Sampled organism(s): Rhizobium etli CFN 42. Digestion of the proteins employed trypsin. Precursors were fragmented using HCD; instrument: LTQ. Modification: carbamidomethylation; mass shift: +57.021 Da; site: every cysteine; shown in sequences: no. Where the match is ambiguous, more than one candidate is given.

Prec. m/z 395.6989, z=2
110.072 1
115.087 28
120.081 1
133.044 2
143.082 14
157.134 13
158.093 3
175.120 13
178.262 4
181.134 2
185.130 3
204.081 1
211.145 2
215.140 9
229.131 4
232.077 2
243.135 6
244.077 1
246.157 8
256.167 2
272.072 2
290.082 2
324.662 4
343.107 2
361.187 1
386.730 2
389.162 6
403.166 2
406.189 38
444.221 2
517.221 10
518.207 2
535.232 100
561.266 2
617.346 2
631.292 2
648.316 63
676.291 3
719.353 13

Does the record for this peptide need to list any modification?
None to report.

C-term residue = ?
Arginine (R)

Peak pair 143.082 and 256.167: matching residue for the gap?
The observed gap, 113.085, agrees with the residue mass of leucine or isoleucine (L/I), 113.084.

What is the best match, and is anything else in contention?
AAIECAR
Certainty: secure, 99%
Lower-ranked matches: nothing close

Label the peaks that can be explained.
175.12 y1, 246.16 y2, 406.19 y3, 535.23 y4, 648.32 y5, 324.66 y5²⁺, 719.35 y6, 143.08 b2, 256.17 b3, 158.09 y1-NH3, 229.13 y2-NH3, 389.16 y3-NH3, 517.22 y4-H2O, 518.21 y4-NH3, 631.29 y5-NH3, 115.09 a2, 157.13 AI-CO internal, 185.13 AI internal, 204.08 CA-CO internal, 215.14 IE-CO internal, 232.08 CA internal, 243.14 IE internal, 272.07 EC-H2O internal, 290.08 EC internal, 403.17 IEC internal, 133.04 imm. C(cam)